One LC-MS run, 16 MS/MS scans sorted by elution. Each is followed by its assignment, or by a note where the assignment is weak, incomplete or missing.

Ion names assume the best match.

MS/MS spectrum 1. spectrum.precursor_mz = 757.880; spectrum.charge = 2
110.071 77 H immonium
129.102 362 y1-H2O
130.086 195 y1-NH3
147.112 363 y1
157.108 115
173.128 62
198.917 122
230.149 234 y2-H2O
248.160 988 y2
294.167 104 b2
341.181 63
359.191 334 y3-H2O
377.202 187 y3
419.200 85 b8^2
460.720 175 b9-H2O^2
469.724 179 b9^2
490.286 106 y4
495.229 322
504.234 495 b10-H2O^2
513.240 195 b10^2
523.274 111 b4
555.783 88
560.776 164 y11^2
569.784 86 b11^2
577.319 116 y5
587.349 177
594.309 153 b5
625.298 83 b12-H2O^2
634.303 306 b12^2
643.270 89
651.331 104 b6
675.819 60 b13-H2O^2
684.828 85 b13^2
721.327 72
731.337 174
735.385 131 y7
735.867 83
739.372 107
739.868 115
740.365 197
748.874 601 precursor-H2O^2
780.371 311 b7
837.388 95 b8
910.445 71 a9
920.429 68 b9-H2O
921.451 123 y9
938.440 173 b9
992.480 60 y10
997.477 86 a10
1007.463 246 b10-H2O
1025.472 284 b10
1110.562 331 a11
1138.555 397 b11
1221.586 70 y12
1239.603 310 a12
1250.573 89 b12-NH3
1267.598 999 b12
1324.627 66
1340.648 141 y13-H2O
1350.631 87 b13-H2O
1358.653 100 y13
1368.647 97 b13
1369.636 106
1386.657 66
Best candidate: RHTQAGEGTSLETK 0.99
Modified residues: none
Chemical formula: C61H103N21O24

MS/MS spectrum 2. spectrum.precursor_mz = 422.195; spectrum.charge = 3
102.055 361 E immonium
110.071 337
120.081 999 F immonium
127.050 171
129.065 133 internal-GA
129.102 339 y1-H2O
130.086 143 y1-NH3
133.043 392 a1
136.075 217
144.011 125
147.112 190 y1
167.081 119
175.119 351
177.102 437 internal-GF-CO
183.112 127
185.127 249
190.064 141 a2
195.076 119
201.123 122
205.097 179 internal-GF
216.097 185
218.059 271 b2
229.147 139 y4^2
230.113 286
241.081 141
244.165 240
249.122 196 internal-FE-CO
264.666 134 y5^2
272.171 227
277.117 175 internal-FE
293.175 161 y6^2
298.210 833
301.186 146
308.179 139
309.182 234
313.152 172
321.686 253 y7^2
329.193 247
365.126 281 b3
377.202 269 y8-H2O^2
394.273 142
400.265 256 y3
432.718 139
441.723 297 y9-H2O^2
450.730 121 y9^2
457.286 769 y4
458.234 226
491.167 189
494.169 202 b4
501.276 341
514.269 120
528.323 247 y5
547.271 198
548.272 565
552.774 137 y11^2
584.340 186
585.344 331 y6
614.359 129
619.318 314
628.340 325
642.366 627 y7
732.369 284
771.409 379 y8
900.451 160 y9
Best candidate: C[+57.0215]GFEEGGAGPRK 0.99
Modified residues: carbamidomethylation on C1
Chemical formula: C52H81N17O18S

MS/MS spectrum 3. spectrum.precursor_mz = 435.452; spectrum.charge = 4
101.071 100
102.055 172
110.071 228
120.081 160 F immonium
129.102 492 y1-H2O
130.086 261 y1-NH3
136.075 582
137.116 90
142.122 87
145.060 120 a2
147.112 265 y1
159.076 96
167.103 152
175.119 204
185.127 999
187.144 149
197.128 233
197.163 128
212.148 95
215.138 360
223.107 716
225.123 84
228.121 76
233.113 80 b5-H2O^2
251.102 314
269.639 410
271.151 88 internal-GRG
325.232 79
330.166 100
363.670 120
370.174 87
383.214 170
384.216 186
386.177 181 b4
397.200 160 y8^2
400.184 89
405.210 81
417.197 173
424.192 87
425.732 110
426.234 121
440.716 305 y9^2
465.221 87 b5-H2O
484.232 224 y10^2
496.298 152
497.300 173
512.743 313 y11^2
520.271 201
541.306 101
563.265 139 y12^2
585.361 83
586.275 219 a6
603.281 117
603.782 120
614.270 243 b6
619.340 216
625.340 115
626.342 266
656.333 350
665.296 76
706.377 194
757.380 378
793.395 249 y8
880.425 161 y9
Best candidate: DGRGPMTGSSGGDRGGFK 0.90
Modified residues: none
Chemical formula: C69H111N25O26S

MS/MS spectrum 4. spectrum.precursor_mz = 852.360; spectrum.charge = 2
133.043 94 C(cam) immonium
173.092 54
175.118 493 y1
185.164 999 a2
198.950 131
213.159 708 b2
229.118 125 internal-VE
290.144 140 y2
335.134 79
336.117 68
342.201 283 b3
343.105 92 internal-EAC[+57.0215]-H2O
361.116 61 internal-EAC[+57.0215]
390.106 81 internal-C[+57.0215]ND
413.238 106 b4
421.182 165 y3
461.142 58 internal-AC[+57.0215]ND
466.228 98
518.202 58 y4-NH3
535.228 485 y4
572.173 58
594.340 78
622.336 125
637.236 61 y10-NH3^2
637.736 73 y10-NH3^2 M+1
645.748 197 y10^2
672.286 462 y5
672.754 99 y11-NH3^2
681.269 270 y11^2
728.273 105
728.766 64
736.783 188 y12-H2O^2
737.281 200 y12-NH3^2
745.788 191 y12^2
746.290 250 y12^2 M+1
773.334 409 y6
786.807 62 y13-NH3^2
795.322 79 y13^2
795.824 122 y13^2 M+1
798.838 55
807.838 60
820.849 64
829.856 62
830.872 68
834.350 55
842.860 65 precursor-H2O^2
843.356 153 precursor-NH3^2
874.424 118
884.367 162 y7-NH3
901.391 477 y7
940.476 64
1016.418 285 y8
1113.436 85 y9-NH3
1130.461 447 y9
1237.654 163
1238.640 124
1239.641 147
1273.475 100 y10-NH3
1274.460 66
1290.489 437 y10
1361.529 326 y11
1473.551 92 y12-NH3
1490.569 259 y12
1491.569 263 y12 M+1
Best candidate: LVEAC[+57.0215]NDQTHNMDR isolated at M+1 0.90
Modified residues: carbamidomethylation on C5
Chemical formula: C66H107N23O26S2

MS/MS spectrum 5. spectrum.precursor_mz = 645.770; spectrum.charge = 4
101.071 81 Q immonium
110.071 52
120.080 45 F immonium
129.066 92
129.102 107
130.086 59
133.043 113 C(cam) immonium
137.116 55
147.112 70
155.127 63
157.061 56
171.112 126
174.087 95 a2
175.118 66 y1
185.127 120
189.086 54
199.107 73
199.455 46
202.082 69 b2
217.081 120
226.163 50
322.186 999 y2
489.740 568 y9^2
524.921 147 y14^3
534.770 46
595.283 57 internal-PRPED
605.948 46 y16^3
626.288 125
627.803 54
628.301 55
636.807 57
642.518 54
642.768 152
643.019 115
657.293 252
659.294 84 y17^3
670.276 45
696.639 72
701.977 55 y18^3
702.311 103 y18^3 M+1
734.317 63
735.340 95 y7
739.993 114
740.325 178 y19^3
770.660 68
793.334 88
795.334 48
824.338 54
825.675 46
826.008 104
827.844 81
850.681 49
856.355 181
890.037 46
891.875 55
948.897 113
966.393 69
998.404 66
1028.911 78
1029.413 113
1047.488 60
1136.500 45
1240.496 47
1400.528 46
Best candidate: NSC[+57.0215]N[+0.9840]QC[+57.0215]NEPRPEDSRPSGGDFR 0.30; or NSC[+57.0215]NQC[+57.0215]N[+0.9840]EPRPEDSRPSGGDFR 0.30; or NSC[+57.0215]NQ[+0.9840]C[+57.0215]NEPRPEDSRPSGGDFR 0.15; or NSC[+57.0215]NQC[+57.0215]NEPRPEDSRPSGGDFR isolated at M+1 0.10

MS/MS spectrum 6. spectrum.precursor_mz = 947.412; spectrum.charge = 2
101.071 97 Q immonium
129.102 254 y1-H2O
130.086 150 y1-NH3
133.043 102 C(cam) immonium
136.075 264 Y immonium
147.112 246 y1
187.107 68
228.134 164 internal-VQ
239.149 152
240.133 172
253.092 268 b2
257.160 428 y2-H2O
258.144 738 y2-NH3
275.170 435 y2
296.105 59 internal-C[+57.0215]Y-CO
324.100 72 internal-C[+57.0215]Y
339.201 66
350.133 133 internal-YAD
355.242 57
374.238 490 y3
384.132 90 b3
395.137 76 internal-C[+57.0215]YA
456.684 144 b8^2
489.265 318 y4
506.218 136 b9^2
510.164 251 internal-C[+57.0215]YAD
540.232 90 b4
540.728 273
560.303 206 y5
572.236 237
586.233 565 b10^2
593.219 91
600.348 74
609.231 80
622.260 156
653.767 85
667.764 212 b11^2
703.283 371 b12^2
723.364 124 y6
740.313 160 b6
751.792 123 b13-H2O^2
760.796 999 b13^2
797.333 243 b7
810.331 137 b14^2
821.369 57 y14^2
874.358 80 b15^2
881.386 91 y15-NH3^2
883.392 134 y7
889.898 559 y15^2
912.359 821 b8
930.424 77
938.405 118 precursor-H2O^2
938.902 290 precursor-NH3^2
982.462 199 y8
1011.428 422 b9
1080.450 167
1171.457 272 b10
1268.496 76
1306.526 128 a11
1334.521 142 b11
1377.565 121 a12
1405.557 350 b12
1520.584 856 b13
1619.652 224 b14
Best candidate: DHMREAGDVC[+57.0215]YADVQK 0.99
Modified residues: carbamidomethylation on C10
Chemical formula: C77H120N24O28S2

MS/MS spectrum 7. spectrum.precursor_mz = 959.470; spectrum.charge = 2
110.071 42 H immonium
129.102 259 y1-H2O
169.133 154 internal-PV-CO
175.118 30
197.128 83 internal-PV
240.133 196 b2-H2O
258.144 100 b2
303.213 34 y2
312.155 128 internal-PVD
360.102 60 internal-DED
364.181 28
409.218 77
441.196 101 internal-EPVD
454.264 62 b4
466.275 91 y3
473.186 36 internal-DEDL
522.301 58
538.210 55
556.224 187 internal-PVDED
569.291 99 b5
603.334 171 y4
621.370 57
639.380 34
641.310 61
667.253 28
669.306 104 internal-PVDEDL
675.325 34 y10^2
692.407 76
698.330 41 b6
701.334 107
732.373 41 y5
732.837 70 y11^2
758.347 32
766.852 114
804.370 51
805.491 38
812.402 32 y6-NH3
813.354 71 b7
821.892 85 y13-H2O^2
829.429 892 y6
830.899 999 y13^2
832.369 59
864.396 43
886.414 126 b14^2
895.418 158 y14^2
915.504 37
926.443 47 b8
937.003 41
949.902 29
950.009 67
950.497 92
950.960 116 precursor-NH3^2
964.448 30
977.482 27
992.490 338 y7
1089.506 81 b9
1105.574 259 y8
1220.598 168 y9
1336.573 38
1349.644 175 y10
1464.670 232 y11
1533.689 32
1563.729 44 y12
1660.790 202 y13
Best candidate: KEPVDEDLYPEHYRK 0.99
Modified residues: none
Chemical formula: C86H128N22O28

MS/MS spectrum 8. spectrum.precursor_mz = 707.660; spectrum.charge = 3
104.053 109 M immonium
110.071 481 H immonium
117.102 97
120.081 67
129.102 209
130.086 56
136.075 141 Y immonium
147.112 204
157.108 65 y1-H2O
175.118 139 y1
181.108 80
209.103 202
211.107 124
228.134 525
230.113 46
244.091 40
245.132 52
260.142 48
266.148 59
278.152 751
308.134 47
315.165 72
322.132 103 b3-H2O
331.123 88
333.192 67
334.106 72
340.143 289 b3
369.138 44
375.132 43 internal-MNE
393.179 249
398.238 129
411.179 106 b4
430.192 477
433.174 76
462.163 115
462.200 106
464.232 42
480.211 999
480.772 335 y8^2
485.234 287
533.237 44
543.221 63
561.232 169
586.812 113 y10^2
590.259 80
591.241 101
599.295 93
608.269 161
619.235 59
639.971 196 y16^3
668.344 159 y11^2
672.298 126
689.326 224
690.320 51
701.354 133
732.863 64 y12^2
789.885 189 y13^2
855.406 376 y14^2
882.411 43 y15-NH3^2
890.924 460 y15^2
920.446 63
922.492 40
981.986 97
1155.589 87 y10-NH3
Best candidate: MAHAMNEYPDSC[+57.0215]AVLVRR isolated at M+1 0.90
Modified residues: carbamidomethylation on C12
Chemical formula: C88H142N28O27S3

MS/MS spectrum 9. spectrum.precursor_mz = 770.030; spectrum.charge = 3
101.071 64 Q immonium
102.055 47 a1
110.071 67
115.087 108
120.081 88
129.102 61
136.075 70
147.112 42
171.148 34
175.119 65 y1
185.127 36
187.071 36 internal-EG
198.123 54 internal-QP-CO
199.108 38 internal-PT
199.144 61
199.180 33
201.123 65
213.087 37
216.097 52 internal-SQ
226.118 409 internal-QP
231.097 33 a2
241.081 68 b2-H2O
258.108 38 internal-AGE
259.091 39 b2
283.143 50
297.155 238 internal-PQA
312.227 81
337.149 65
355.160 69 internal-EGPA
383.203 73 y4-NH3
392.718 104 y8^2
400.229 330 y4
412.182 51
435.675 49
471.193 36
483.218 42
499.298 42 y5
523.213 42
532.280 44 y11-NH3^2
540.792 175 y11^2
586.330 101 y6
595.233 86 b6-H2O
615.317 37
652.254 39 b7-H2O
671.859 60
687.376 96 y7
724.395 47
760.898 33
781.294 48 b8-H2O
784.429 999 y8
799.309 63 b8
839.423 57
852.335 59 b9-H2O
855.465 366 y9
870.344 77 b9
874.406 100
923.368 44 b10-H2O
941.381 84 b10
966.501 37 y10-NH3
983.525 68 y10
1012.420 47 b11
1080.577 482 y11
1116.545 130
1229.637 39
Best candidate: EEEGPAGEAAASQPQAPTSVPGAR isolated at M+1 0.90
Modified residues: none
Chemical formula: C95H151N29O38

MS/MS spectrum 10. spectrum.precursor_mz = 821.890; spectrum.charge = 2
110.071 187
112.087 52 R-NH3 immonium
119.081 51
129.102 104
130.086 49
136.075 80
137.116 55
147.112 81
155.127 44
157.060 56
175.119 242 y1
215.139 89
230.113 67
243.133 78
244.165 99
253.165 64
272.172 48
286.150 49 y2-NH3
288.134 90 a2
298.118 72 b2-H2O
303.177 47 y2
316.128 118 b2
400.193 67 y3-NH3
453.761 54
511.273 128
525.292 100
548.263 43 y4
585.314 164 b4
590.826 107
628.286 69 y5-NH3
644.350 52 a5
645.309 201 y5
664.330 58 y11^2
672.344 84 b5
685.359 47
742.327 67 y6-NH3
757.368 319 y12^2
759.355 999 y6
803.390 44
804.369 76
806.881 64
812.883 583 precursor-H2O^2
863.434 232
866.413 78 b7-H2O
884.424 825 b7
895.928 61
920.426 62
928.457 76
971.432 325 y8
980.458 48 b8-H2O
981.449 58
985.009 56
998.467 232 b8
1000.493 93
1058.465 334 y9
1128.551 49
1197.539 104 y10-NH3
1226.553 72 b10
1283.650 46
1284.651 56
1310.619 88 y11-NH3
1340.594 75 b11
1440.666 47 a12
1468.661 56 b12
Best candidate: EWLRSPDNPMNQR 0.99
Modified residues: none
Chemical formula: C69H107N23O22S

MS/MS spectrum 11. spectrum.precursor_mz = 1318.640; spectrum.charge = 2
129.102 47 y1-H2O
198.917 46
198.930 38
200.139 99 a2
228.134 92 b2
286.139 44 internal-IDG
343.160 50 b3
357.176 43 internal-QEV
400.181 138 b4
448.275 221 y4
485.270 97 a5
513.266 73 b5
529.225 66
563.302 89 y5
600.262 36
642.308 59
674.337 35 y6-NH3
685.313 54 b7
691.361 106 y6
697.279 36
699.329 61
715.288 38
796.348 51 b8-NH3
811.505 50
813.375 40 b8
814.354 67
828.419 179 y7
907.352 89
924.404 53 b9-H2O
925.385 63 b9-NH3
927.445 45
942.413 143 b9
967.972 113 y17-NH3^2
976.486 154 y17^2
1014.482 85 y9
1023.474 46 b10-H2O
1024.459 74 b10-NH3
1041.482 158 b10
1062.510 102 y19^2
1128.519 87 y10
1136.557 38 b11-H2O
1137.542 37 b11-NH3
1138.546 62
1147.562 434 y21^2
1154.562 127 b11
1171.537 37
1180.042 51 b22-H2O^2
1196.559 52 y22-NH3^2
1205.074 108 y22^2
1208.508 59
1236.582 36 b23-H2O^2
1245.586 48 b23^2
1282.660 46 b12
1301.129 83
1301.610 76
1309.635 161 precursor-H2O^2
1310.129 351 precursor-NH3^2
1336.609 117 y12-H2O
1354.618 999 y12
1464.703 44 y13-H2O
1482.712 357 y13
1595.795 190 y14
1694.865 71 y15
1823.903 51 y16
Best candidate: NIDGIGDQEVIKPENGEHQDSTLK 0.99
Modified residues: none
Chemical formula: C110H178N32O43

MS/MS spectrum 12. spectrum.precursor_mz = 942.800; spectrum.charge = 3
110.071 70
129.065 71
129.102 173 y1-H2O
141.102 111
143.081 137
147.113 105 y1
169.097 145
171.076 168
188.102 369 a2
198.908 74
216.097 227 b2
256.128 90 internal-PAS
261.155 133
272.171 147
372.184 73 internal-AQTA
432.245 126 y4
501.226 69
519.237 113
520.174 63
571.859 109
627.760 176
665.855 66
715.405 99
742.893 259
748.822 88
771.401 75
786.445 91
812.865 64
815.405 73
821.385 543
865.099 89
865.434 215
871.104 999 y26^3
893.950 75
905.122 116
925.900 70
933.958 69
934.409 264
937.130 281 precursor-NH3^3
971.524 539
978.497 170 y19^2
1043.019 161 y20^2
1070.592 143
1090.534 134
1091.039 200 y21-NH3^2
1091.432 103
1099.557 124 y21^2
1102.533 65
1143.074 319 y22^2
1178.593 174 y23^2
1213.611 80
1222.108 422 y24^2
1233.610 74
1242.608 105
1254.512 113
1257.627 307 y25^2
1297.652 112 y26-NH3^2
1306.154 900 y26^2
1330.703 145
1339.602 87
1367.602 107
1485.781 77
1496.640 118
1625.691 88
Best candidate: NTPASASLEGLAQTAGRRPSEGNEPSTK 0.90
Modified residues: none
Chemical formula: C115H192N38O45

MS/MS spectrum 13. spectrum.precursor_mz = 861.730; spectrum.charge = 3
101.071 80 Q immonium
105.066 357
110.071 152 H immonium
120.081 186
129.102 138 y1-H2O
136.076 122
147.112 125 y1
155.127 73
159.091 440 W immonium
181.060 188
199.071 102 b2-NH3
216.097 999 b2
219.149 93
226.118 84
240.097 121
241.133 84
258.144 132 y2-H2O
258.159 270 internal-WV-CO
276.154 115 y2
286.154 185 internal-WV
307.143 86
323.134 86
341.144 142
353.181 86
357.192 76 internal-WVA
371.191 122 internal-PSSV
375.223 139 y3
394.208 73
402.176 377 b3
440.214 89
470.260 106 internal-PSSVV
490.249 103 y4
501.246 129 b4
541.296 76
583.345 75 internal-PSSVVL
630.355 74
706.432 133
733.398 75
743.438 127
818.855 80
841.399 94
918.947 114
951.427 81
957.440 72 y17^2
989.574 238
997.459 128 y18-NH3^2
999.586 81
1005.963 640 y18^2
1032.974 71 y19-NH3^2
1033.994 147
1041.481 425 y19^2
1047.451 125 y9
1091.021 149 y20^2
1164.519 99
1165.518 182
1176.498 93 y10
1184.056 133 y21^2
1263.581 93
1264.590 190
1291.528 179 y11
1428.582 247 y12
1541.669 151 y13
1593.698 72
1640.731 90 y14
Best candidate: SQWVAPSSVVLHDEGQNEEDVEK isolated at M+1 0.90
Modified residues: none
Chemical formula: C110H168N30O42

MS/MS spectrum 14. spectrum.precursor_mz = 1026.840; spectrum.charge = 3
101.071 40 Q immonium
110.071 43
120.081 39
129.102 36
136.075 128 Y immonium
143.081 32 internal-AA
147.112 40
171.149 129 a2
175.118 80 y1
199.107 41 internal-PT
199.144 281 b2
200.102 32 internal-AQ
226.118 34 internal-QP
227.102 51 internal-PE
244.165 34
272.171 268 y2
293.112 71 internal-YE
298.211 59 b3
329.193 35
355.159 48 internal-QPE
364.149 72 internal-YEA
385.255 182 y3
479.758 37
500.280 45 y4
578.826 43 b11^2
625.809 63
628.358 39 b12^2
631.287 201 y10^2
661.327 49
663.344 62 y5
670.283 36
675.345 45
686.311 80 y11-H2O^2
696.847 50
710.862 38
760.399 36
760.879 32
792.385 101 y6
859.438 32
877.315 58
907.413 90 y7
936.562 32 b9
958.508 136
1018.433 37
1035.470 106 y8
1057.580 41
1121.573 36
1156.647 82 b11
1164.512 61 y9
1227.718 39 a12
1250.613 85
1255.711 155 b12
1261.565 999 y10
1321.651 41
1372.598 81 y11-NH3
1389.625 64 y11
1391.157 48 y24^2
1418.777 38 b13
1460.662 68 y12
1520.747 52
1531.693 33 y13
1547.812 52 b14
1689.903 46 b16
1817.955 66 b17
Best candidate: VVVPTRVGQGYVYEAAQPEQDEYDIPR 0.99
Modified residues: none
Chemical formula: C137H208N36O45

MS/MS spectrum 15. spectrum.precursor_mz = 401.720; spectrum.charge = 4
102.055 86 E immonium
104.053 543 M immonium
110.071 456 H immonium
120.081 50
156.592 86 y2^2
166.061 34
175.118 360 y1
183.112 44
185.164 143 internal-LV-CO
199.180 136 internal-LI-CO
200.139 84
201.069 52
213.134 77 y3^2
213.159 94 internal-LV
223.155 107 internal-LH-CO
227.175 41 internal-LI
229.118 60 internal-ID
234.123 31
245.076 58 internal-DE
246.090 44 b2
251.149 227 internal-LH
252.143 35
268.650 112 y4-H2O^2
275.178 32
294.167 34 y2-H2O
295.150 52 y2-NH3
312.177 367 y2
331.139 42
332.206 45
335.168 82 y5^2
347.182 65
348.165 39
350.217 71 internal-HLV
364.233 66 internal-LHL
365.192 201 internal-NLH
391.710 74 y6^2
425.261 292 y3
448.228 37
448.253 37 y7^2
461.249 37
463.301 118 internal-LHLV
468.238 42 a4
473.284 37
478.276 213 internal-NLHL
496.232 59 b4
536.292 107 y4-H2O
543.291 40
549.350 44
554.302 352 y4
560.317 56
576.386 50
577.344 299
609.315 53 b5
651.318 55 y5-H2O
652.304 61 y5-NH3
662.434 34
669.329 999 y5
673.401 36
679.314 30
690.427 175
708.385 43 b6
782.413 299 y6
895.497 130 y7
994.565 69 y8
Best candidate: MNLHLVLIDELHR isolated at M+1 0.90
Modified residues: none
Chemical formula: C71H119N21O19S

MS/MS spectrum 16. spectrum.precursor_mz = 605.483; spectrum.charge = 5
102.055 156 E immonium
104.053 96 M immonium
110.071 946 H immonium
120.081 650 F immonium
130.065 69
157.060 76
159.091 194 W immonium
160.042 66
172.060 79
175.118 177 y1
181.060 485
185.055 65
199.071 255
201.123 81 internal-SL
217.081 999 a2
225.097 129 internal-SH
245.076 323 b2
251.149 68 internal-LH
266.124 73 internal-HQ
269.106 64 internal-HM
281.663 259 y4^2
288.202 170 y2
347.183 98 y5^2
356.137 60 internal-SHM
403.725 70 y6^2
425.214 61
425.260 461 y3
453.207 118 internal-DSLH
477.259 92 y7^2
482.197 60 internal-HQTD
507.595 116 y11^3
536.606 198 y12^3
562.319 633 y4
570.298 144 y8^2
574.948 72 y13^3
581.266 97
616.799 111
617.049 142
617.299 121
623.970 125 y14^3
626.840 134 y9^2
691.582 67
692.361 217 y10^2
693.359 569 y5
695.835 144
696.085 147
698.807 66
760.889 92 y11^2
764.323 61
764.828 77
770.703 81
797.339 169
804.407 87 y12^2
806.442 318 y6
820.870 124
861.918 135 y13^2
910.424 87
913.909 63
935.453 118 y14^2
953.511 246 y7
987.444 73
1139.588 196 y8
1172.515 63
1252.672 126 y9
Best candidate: DEDSLHQTDLFDSHMLWFLMHHLR 0.99
Modified residues: none
Chemical formula: C135H195N37O39S2

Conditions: Organism: Homo sapiens. Recorded for this sample: strain: HEK293; material: cells; extract: total proteome; method: SILAC labelling; fraction: 08. Proteins were digested with trypsin. The method of fragmentation was HCD.